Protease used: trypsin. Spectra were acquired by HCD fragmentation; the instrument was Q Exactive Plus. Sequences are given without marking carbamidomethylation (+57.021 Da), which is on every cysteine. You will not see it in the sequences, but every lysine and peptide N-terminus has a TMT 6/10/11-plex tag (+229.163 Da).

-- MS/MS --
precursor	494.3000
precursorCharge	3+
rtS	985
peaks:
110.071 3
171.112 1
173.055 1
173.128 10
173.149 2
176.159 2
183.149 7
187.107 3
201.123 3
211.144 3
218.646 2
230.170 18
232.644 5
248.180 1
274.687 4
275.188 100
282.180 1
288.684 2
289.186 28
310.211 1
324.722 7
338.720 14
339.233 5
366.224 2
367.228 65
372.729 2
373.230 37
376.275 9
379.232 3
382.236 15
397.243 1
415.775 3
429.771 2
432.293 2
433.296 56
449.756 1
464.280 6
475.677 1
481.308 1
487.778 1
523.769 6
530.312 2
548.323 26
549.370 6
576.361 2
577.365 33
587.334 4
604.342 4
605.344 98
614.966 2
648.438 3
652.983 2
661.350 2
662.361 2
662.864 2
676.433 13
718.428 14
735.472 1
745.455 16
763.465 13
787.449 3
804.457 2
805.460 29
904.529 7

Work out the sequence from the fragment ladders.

The 3+ precursor ion, m/z 494.3000, has neutral mass 1479.878 Da.

y ladder, read from the C-terminal end, beginning with water plus a proton (19.018):
y1 376.275: +357.257 = K(+229.16)
y2 433.296: +57.021 = G
y3 548.323: +115.027 = D
y4 605.344: +57.021 = G
y5 718.428: +113.084 = L/I
y6 805.460: +87.032 = S
y7 904.529: +99.069 = V
How far from the last y ion to MH+? 576.36 = an unread stretch

b series (read from the N-terminus; start 1.007, a proton):
b1 367.228: +366.221 = H with the terminal +229.16
b2 464.280: +97.052 = P
b3 577.365: +113.085 = L/I
b4 676.433: +99.068 = V
b5 763.465: +87.032 = S

Matched peptide: HPLVSLGDGK. Calculated mass: 1479.882 Da. Telling L from I takes more than these masses.

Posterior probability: 99%
Marked peaks: 110.071 is imm H | 171.112 is LG internal | 173.055 is GD internal | 173.128 is SL-CO internal | 183.149 is PL-CO internal | 187.107 is VS internal | 201.123 is SL internal | 211.144 is PL internal | 230.170 is cleaved tag | 232.644 is b2++ | 289.186 is b3++ | 310.211 is PLV internal | 338.720 is b4++ | 339.233 is a1 | 367.228 is b1 | 373.230 is b5-H2O++ | 376.275 is y1 | 382.236 is b5++ | 397.243 is PLVS internal | 429.771 is b6-H2O++ | 433.296 is y2 | 464.280 is b2 | 530.312 is y3-H2O | 548.323 is y3 | 549.370 is a3 | 577.365 is b3 | 587.334 is y4-H2O | 605.344 is y4 | 648.438 is a4 | 676.433 is b4 | 718.428 is y5 | 735.472 is a5 | 745.455 is b5-H2O | 763.465 is b5 | 787.449 is y6-H2O | 805.460 is y6 | 904.529 is y7